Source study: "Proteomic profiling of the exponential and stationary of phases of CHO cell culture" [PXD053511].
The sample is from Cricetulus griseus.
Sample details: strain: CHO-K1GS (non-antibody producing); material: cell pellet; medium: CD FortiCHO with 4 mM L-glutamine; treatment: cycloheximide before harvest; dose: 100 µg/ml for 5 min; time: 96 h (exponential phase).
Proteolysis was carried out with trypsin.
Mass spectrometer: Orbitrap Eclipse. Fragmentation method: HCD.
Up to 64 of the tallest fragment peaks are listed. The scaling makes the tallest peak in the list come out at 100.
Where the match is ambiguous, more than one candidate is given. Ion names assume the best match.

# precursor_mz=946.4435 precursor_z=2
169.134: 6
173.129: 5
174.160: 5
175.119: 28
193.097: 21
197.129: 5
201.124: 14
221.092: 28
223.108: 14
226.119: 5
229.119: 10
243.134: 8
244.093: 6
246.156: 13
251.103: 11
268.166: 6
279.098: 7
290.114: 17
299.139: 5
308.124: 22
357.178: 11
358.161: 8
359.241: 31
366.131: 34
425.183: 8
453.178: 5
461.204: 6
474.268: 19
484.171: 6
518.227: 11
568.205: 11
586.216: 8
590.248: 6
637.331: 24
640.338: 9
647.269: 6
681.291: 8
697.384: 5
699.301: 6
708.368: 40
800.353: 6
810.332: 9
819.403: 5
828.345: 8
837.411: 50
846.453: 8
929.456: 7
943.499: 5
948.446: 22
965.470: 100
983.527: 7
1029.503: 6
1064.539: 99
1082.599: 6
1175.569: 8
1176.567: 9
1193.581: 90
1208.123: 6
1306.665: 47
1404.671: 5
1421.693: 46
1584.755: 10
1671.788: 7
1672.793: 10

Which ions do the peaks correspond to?
ion	m/z
y1	175.119
a2	193.097
int DL-CO	201.124
b2	221.092
int YS-CO	223.108
int DL	229.119
int LE	243.134
y2	246.156
int YS	251.103
int YD	279.098
b3-H2O	290.114
b3	308.124
int EVQ	357.178
int DLE	358.161
y3	359.241
int SYD	366.131
b4-H2O	453.178
y4	474.268
b5-H2O	568.205
b5	586.216
y5	637.331
b6-H2O	681.291
b6	699.301
y6	708.368
a7	800.353
b7-H2O	810.332
y7-H2O	819.403
b7	828.345
y7	837.411
y8-NH3	948.446
y8	965.470
y9	1064.539
y10-H2O	1175.569
y10-H2O isotope	1176.567
y10	1193.581
y11	1306.665
y12-NH3	1404.671
y12	1421.693
y13	1584.755
y14	1671.788
y14 isotope	1672.793

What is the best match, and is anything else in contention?
GYSYDLEVQEAYDLAR
Assignment confidence: 99%

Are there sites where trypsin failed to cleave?
Zero missed sites.

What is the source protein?
Proteasome subunit beta (Psmb5, G3HRD9), residues 201 to 216.